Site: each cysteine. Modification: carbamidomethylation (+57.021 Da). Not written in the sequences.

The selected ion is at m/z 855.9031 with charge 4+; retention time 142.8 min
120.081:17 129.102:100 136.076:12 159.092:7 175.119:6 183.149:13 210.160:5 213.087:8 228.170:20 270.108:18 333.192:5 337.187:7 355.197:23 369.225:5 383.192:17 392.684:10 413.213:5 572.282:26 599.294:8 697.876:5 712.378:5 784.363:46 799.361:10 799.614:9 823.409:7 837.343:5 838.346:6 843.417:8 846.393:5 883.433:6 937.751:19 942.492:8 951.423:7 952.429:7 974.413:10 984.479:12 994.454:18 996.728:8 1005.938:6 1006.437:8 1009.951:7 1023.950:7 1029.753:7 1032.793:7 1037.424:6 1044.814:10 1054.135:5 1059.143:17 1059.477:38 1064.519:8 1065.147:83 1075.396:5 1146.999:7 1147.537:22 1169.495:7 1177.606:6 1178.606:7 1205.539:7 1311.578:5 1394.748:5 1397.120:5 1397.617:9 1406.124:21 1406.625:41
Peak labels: 120.081 -> imm. F, 136.076 -> imm. Y, 175.119 -> y1, 210.160 -> b2-18, 228.170 -> b2, 270.108 -> internal PDG, 355.197 -> internal GLPS, 383.192 -> internal PDGL, 392.684 -> y6^2+, 572.282 -> y4, 784.363 -> y6, 883.433 -> y7, 937.751 -> y23^3+, 984.479 -> y8, 994.454 -> y25^3+, 1032.793 -> y26^3+, 1065.147 -> y27^3+, 1147.537 -> y9, 1397.120 -> y23-18^2+, 1397.617 -> y23-17^2+, 1406.124 -> y23^2+, 1406.625 -> y23^2+ iso1
Top candidate: KVPDGLPSALEQLYMEHNNVYTVPDSYFR with a potassium ion in place of a proton (+37.956 Da) (unlocalised)
Certainty: 40%
Neutral mass: 3419.583 Da

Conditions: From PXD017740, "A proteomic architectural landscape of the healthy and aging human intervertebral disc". Sampled organism(s): Homo sapiens. Recorded for this sample: material: intervertebral disc; extract: 4M guanidine hydrochloride extract, tryptic peptides; fraction: high pH reversed-phase fraction 2. Proteolytic enzyme: trypsin. The instrument in this experiment was Orbitrap Fusion Lumos; ions were fragmented by HCD.